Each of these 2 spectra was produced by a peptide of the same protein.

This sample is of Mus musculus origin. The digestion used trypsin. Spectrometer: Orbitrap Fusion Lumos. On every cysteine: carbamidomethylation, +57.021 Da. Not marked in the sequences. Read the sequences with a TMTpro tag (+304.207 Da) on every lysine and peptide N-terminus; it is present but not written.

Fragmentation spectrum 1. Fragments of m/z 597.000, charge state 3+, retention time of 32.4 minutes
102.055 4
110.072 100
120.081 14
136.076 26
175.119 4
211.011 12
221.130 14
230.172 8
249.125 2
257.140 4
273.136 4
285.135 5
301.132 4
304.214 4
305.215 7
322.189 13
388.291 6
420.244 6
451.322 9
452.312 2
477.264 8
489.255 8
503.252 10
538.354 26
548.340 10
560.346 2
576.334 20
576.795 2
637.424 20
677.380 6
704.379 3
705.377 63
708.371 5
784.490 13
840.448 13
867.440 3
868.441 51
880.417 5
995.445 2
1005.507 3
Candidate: DGVEYHFVSK
ID confidence: high
Peak assignments:
- 110.072: immonium H
- 705.377: b4
- 868.441: b5
- 136.076: immonium Y
- 538.354: y2
- 576.334: b3
- 637.424: y3
- 120.081: immonium F
- 784.490: y4
- 840.448: a5
- 548.340: a3
- 503.252: b6²⁺
- 451.322: y1
- 477.264: b2
- 305.215: whole tag
- 420.244: b1
- 677.380: a4
- 285.135: internal-HF
- 257.140: internal-HF-CO
- 102.055: immonium E
- 301.132: internal-YH
- 273.136: internal-YH-CO
- 1005.507: b6

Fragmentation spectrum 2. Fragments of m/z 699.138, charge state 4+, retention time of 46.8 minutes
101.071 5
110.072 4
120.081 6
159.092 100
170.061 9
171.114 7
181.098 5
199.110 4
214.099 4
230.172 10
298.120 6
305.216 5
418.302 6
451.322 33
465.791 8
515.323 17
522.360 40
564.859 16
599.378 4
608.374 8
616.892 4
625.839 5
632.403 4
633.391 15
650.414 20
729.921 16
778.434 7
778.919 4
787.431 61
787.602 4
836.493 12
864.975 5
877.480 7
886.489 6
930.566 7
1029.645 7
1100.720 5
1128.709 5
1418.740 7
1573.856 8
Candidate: RQVLEVVSQDDPTWWQAK
ID confidence: high
Peak assignments:
- 159.092: immonium W
- 787.431: b11²⁺
- 522.360: y2
- 451.322: y1
- 650.414: y3
- 515.323: b6²⁺
- 729.921: b10²⁺
- 564.859: b7²⁺
- 633.391: y3-NH3
- 836.493: y4
- 608.374: b8²⁺
- 1573.856: b11
- 465.791: b5²⁺
- 778.434: b11-H2O²⁺
- 1029.645: b6
- 930.566: b5
- 171.114: internal-PT-CO
- 877.480: b13-H2O²⁺
- 886.489: b13²⁺
- 1100.720: a7
- 181.098: internal-PT-H2O
- 1128.709: b7
- 101.071: immonium Q
- 305.216: whole tag
- 778.919: b11-NH3²⁺
- 199.110: internal-PT
- 599.378: b8-H2O²⁺
- 632.403: y3-H2O

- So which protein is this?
  MAGUK p55 subfamily member 3 (Mpp3, O88910).

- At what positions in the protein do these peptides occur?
  RQVLEVVSQDDPTWWQAK (257-274), DGVEYHFVSK (430-439).

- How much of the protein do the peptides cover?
  Together they cover 28 out of 568 residues (5%).